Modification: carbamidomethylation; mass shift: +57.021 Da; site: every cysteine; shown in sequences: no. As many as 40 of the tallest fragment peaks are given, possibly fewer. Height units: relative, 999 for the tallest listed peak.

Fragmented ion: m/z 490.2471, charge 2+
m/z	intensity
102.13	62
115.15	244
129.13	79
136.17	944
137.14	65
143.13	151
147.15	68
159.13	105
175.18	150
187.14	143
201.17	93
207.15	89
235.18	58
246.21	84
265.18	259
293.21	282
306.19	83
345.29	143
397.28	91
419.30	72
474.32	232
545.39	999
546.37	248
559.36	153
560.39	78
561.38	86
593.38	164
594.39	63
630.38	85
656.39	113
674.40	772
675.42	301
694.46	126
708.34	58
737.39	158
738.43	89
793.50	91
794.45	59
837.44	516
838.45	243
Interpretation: AAYEAEVAR [0.99]
Molecular formula: C42H66N12O15
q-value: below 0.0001
Source protein: 3-hydroxypropionate--CoA ligase [ADP-forming] (Nmar_1309, A9A2G6)
Location: 355-363
Taxon: Nitrosopumilus maritimus
Precursor neutral mass: 978.480 Da
Residues the ladder does not order: none
Interpreted peaks: 545.39 = y5 | 136.17 = Y immonium | 674.40 = y6 | 837.44 = y7 | 675.42 = y6+i | 546.37 = y5+i | 115.15 = a2 | 838.45 = y7+i | 474.32 = y4 | 143.13 = b2 | 175.18 = y1 | 345.29 = y3 | 656.39 = y6-H2O | 246.21 = y2 | 306.19 = b3 | 419.30 = y7^2

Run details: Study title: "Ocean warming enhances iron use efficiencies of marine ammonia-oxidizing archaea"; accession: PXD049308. Taxon: Nitrosopumilus maritimus SCM1. Experimental condition: strain: SCM1; material: whole cells; medium: trace metal clean medium with 1 mM ammonia. enzyme=trypsin. Acquisition instrument: Orbitrap Fusion. MS2 resolution: low (0.5 m/z tolerance).